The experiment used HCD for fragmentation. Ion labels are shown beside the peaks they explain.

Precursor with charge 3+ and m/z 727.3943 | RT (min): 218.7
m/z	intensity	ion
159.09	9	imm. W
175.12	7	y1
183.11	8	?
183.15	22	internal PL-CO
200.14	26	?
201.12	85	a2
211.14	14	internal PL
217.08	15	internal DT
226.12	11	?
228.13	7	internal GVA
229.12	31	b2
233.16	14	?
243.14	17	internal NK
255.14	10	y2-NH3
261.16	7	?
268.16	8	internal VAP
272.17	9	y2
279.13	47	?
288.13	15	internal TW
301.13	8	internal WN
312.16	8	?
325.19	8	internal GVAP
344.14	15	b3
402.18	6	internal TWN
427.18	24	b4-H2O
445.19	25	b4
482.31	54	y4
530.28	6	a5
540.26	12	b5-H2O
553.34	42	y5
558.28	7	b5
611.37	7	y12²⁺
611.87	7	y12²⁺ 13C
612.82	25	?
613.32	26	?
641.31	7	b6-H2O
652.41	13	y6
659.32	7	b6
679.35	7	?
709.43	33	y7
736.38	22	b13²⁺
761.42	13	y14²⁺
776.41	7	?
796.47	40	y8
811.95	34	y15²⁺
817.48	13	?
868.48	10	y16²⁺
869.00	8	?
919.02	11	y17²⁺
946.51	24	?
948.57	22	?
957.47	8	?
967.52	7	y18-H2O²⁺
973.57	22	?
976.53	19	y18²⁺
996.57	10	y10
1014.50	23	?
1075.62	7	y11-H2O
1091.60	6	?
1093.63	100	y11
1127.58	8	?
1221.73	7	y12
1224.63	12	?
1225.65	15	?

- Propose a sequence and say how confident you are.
  DIDTLTWNKPSLSGVAPLPR, probability 99%

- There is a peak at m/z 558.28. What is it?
  At m/z 558.28 the ion is b5, which denotes the first 5 residues (DIDTL), charge 1+.

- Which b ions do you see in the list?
  b2, b3, b4, b5, b6 and b13.

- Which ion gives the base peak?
  Identity of m/z 1093.63: y11 - the last 11 residues (PSLSGVAPLPR), charge 1+.

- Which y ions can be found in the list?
  y1, y2, y4, y5, y6, y7, y8, y10, y11, y12, y14, y15, y16, y17 and y18.